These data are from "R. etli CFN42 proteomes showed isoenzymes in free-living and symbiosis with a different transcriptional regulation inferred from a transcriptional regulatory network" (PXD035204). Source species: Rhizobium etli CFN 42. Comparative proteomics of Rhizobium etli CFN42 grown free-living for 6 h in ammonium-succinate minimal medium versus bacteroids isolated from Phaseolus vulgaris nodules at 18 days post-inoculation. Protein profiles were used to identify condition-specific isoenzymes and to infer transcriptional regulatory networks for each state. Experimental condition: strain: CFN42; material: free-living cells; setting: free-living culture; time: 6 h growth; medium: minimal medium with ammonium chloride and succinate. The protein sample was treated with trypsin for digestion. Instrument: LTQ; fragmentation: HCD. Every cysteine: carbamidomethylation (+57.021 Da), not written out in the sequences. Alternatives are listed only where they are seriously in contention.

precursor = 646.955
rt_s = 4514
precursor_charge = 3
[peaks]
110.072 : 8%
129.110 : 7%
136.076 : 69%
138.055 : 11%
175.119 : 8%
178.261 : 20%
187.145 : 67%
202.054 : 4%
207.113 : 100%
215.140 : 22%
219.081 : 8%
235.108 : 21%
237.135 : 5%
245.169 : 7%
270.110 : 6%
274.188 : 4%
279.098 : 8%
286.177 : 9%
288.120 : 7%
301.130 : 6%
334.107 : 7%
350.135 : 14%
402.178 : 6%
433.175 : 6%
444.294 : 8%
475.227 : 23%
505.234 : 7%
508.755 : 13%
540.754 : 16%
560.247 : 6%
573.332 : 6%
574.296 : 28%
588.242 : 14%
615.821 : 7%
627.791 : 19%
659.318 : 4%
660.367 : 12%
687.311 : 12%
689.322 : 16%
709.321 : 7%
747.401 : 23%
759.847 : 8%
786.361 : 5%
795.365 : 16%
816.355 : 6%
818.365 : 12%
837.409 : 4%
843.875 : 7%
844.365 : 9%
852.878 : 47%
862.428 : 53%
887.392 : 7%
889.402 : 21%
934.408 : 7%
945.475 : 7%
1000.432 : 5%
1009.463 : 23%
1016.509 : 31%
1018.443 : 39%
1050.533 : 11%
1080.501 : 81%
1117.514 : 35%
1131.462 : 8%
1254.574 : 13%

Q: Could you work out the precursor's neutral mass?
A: Multiplying (m/z − 1.00728) by 3 gives a neutral mass of 1937.843 Da.

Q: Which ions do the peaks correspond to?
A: 475.227 = y4, 574.296 = y5 +V, 689.322 = y6 +D, 818.365 = y7 +E, 889.402 = y8 +A, 1018.443 = y9 +E, 1117.514 = y10 +V, 1254.574 = y11 +H, 627.791 = y11++, 709.321 = y12++ +Y, 759.847 = y13++ +T, 795.365 = y14++ +A, 852.878 = y15++ +D, 934.408 = y16++ +Y, 235.108 = b2 +AY, 350.135 = b3 +D, 1000.432 = y9-H2O, 786.361 = y14-H2O++, 843.875 = y15-H2O++, 844.365 = y15-NH3++, 207.113 = a2, 237.135 = int. HV, 270.110 = int. DAT-H2O, 279.098 = int. YD, 288.120 = int. DAT, 301.130 = int. YH, 402.178 = int. TYH, 110.072 = imm H, 136.076 = imm Y

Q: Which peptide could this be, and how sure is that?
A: AYDATYHVEAEDVGRQD (99%)
Probable second peptide in the scan: TIAM(ox)DSSEGLVR (2+), giving 175.119 = y1, 215.140 = b2, 274.188 = y2, 286.177 = b3, 444.294 = y4, 573.332 = y5, 660.367 = y6, 747.401 = y7, 862.428 = y8, 1009.463 = y9, 1080.501 = y10